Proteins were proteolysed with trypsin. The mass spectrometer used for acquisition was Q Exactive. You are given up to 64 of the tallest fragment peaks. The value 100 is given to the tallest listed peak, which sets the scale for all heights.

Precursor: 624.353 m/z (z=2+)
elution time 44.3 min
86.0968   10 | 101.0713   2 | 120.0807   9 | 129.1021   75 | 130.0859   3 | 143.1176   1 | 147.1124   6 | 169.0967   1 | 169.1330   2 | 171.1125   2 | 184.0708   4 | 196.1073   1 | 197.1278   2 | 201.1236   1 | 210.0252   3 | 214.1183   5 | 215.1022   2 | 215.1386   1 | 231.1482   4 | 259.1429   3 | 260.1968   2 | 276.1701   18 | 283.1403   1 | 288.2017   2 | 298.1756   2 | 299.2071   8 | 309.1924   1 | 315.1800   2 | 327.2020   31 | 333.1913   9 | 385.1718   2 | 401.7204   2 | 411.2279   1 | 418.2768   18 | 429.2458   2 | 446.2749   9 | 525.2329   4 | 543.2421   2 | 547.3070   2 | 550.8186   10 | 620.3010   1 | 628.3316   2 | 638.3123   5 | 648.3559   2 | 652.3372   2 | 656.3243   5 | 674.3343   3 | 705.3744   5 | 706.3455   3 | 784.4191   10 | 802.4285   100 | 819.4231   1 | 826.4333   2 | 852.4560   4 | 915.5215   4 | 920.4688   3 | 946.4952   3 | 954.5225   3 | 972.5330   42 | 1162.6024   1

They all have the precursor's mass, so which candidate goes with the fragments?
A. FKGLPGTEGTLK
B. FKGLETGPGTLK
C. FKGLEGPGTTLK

(A)
Series b and y, matched ions: 12 for A, 10 for B and 10 for C.

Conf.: near certain, 99%
Marked peaks: Imm-L/I 86.10 | Imm-F 120.08 | y(1)-H2O 129.10 | y(1)-NH3 130.09 | int(GL-CO) 143.12 | y(1) 147.11 | int(GL) 171.11 | int(TL-H2O) 197.13 | int(TL) 215.14 | b(2)-NH3 259.14 | y(2) 260.20 | b(2) 276.17 | int(KGL) 299.21 | b(3)-H2O 315.18 | b(3) 333.19 | int(PGTE) 385.17 | y(8)²⁺ 401.72 | a(4) 418.28 | b(4)-NH3 429.25 | b(4) 446.27 | int(PGTEGT) 543.24 | y(5) 547.31 | y(11)²⁺ 550.82 | y(6) 648.36 | y(7) 705.37 | y(8)-H2O 784.42 | y(8) 802.43 | y(10)-H2O 954.52 | y(10) 972.53